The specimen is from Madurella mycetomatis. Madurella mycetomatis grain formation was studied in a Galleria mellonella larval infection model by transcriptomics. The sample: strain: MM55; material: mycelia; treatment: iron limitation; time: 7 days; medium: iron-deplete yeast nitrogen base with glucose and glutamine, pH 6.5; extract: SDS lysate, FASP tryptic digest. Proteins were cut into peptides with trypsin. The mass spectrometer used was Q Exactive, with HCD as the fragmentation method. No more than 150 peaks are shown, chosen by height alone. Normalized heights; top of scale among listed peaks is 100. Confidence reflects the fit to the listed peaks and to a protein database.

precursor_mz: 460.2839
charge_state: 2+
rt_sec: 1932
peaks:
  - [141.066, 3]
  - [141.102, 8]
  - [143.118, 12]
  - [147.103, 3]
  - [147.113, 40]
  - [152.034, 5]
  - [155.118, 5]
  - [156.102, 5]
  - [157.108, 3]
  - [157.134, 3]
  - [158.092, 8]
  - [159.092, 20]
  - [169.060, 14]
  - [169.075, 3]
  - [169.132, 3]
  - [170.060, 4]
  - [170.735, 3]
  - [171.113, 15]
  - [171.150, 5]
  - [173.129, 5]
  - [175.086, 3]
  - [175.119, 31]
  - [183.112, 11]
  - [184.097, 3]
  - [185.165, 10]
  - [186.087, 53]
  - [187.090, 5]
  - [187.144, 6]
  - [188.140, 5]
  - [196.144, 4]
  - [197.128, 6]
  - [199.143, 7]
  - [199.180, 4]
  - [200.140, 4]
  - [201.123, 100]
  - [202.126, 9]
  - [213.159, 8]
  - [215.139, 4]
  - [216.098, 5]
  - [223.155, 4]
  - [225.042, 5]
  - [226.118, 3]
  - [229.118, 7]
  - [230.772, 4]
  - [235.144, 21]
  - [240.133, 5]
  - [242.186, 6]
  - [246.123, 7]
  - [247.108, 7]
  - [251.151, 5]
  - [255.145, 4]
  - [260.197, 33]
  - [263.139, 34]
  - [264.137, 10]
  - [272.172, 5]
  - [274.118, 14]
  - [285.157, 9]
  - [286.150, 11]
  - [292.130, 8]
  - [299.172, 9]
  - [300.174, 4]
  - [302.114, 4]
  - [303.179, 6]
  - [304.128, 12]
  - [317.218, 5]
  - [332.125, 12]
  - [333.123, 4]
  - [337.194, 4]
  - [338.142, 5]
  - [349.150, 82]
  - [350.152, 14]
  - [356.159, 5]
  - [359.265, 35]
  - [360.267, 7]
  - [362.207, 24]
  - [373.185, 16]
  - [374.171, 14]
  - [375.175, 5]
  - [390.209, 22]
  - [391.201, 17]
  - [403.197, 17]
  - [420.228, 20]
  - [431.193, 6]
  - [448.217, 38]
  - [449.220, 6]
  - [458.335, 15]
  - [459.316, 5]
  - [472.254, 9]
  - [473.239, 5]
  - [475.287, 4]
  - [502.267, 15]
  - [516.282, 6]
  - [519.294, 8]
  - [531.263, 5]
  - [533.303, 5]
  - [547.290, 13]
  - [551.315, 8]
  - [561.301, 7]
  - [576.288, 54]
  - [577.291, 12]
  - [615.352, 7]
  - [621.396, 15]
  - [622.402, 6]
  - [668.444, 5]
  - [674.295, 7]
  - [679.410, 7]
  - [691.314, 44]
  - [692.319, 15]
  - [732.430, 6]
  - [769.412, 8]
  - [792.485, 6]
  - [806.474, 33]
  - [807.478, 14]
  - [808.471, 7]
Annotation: 147.113 -> y1, 359.265 -> y3, 260.197 -> y2, 806.474 -> y7, 171.113 -> b2, 458.335 -> y4, 621.396 -> y5, 807.478 -> y7 isotope, 143.118 -> a2, 299.172 -> b3, 360.267 -> y3 isotope, 561.301 -> b5, 732.430 -> y6-NH3, 242.186 -> y2-H2O, 622.402 -> y5 isotope, 300.174 -> b3 isotope
Candidate sequences:
- IGQYVVLK (very high)
Formula: C44H74N10O11 | Precursor error: -0.7 ppm | Share of listed intensity explained: 18% | Cleavages seen: 7 of 7 | Species: Madurella mycetomatis | Stretches of unproven order: none